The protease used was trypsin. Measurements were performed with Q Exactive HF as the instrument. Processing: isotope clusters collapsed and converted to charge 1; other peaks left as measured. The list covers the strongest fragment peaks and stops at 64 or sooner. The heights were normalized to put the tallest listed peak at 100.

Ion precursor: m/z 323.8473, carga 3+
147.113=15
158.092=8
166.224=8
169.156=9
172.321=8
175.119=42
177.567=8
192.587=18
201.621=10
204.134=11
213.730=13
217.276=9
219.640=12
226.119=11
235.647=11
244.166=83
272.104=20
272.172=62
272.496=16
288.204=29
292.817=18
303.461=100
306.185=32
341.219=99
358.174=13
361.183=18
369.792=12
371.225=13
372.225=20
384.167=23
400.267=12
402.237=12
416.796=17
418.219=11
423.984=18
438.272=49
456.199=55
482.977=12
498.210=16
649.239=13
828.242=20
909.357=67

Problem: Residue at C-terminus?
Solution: Lysine (K)

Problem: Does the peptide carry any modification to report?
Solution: No, there is none to report.

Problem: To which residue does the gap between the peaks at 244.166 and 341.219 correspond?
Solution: The step is 97.053; proline (P) has residue mass 97.053 and matches it.

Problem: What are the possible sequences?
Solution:
1. NNFRPPPK	99%

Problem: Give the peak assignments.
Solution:
341.219	y3
244.166	y2
438.272	y4
147.113	y1
371.225	y6++
219.640	y4++
418.219	int(NFR)